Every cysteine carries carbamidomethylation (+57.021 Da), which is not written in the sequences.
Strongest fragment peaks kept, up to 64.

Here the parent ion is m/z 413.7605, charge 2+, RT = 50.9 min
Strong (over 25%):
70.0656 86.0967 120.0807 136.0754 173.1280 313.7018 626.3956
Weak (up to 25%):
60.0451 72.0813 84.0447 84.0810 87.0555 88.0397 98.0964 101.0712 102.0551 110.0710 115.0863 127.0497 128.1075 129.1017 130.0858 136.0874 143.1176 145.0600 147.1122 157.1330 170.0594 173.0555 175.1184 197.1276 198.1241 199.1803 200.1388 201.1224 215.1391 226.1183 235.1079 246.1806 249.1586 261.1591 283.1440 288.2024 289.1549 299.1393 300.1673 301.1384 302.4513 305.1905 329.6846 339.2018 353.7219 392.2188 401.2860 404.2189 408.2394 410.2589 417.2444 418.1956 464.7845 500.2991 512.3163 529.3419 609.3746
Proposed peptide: SIPQLLR (0.99)
Precursor mass error: -1.0 ppm | Bonds covered: 5 of 6 | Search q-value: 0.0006 | Species: Nasonia vitripennis | Neutral mass: 825.506 Da
Explained peaks:
* 60.0451 = a1
* 70.0656 = immonium P
* 84.0447 = immonium Q-NH3
* 86.0967 = immonium L/I
* 101.0712 = immonium Q
* 173.1280 = a2
* 175.1184 = y1
* 198.1241 = int(PQ-CO)
* 201.1224 = b2
* 226.1183 = int(PQ)
* 288.2024 = y2
* 305.1905 = y5-NH3^2
* 313.7018 = y5^2
* 339.2018 = int(IPQ)
* 401.2860 = y3
* 512.3163 = y4-NH3
* 529.3419 = y4
* 609.3746 = y5-NH3
* 626.3956 = y5

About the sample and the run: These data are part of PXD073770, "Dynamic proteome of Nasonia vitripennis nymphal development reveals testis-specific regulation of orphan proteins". The sample was taken from Nasonia vitripennis. The protein sample was treated with trypsin for digestion. Tandem mass spectra were obtained on Q Exactive HF.